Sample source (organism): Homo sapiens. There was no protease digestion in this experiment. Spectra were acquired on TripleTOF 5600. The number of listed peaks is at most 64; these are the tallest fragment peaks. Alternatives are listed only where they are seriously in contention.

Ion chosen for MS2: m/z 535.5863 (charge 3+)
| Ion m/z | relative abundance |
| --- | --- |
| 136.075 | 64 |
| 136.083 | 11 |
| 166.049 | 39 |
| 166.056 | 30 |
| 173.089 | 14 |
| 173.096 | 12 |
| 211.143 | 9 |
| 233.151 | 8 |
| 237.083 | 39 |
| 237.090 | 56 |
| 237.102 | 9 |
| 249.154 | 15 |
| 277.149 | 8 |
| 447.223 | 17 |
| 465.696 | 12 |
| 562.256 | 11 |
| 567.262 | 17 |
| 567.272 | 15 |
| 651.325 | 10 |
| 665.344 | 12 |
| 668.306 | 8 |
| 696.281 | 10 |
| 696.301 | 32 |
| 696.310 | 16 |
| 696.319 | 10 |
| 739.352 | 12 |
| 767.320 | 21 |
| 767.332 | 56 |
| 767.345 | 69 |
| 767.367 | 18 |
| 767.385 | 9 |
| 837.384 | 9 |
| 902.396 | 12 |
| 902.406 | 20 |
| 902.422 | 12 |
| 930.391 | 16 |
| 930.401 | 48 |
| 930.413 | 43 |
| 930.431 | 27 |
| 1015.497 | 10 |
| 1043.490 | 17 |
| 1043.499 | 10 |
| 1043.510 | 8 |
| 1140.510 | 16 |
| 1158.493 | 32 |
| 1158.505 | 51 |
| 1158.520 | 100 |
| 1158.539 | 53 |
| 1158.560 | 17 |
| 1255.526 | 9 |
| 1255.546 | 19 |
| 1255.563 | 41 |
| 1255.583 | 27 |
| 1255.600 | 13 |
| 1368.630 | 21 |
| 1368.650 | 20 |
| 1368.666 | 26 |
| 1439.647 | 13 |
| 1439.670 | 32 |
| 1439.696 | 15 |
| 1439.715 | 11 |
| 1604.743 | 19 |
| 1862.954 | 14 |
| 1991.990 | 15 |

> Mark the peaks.
b10 (1158.520), b7 (767.345), Imm-Y (136.075), y2 (237.090), b8 (930.401), b11 (1255.563), y1 (166.056), a8 (902.406), b12 (1368.650), p (1604.743), b9 (1043.490), b5 (567.262), y4 (447.223), b6 (696.310), b10-18 (1140.510), b13 (1439.696), y2-64 (173.089), b8^2+ (465.696), a7 (739.352), y5 (562.256), a9 (1015.497), b2-17 (277.149), a6 (668.306)

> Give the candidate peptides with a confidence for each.
RHGSEEAYIDPIAM[Oxidation] (near certain, 99%)

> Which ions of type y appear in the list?
y1, y2, y4 and y5.

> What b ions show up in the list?
b5, b6, b7, b8, b9, b10, b11, b12 and b13.

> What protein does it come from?
Linker for activation of T-cells family member 2 (LAT2, Q9GZY6), residues 103 to 116.

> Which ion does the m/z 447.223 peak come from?
m/z 447.223 is y4: the last 4 residues (PIAM), charge 1+.